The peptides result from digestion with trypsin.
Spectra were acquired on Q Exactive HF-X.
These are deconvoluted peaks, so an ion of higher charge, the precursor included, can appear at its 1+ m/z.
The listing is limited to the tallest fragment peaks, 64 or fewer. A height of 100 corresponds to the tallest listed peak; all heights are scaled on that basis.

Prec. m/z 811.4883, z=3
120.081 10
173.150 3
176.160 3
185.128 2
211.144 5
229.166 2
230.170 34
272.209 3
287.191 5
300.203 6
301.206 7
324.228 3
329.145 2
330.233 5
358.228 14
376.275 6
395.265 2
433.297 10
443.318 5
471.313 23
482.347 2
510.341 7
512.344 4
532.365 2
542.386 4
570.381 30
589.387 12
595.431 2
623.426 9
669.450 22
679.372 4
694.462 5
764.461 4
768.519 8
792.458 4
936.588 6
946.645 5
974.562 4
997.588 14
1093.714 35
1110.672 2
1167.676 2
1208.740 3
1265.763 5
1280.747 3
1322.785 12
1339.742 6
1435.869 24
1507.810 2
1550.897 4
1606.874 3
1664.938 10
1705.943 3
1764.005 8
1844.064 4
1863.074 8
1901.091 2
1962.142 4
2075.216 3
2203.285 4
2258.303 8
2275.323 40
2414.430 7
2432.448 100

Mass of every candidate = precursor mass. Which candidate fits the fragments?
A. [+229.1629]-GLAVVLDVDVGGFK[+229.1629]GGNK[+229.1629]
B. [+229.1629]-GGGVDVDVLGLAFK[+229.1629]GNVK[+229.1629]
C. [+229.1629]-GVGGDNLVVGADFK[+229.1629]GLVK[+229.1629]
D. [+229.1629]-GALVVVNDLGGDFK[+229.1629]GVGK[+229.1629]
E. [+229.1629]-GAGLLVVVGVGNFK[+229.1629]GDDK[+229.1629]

D fits best. The matched b and y ions number 8 for A, 4 for B, 2 for C, 27 for D and 6 for E.

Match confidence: high
Ions assigned: immonium F = 120.08, int(AL) = 185.13, whole tag = 230.17, b1 = 287.19, int(VND) = 329.15, a2 = 330.23, b2 = 358.23, y1 = 376.28, y2 = 433.30, a3 = 443.32, b3 = 471.31, y3 = 532.37, a4 = 542.39, b4 = 570.38, y4 = 589.39, b5 = 669.45, b6 = 768.52, y5 = 946.65, b8 = 997.59, y6 = 1093.71, b9 = 1110.67, y7 = 1208.74, y8 = 1265.76, y9 = 1322.79, b12 = 1339.74, y10 = 1435.87, y11 = 1550.90, y12 = 1664.94, y13 = 1764.01, b14 = 1844.06, y14 = 1863.07, b15 = 1901.09, y15 = 1962.14, y16 = 2075.22, precursor = 2432.45